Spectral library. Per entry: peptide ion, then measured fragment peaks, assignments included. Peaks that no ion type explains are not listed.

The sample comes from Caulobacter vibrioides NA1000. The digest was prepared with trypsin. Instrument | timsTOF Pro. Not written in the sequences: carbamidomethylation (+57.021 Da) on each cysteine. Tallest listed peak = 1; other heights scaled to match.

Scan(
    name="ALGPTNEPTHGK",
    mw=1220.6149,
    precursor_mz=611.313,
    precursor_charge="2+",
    mz=[519.250, 539.294, 980.485, 1037.499, 575.793, 510.746, 668.331, 510.246, 1018.502, 782.380, 883.421, 482.240, 442.193],
    intensity=[1.000, 0.480, 0.458, 0.423, 0.300, 0.198, 0.158, 0.143, 0.097, 0.092, 0.080, 0.051, 0.045],
    ann=["y10 2+", "y5", "y9", "y10", "y11 2+", "y10-NH3 2+", "y6", "y10-H2O 2+", "b10", "y7", "y8", "y9-NH3 2+", "int(PTNE)"]
)
Match probability: 99%

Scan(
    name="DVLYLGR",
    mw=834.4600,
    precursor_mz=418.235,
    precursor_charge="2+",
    mz=[621.371, 508.286, 345.222, 491.260, 215.111, 277.153, 215.100, 604.343],
    intensity=[1.000, 0.746, 0.349, 0.059, 0.057, 0.050, 0.027, 0.027],
    ann=["y5", "y4", "y3", "b4", "y2-NH3", "int(LY)", "b2", "b5"]
)
Match probability: 90%

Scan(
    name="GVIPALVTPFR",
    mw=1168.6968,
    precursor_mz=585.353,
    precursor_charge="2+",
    mz=[900.527, 732.440, 619.352, 520.287, 803.475, 419.237, 381.247, 1013.611],
    intensity=[1.000, 0.160, 0.156, 0.133, 0.088, 0.039, 0.028, 0.019],
    ann=["y8", "y6", "y5", "y4", "y7", "y3", "int(VIPA)", "y9"]
)
Match probability: 99%

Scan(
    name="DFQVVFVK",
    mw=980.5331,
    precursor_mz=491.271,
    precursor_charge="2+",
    mz=[719.442, 702.417, 591.385, 235.105, 393.248, 391.164, 346.211, 246.178, 474.272, 373.150],
    intensity=[1.000, 0.739, 0.628, 0.291, 0.213, 0.150, 0.117, 0.111, 0.101, 0.043],
    ann=["y6", "y6-NH3", "y5", "a2", "y3", "b3", "int(VVF)", "y2", "int(FQVV)", "b3-H2O"]
)
Match probability: 90%

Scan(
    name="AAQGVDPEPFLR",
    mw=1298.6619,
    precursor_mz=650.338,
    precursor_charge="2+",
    mz=[758.420, 873.452, 1029.538, 570.296, 532.324, 1157.594, 328.159, 542.254, 427.230, 271.137, 356.191, 855.426, 641.835, 1140.580, 410.204, 972.517, 641.333],
    intensity=[1.000, 0.390, 0.340, 0.253, 0.213, 0.131, 0.112, 0.081, 0.065, 0.060, 0.060, 0.060, 0.029, 0.029, 0.028, 0.025, 0.024],
    ann=["y6", "y7", "y9", "y10-H2O 2+", "y4", "y10", "b4", "b6", "b5", "b3", "int(AQGV)", "y7-H2O", "precursor-H2O 2+ M+1", "y10-NH3", "b5-NH3", "y8", "precursor-H2O 2+"]
)
Match probability: 99%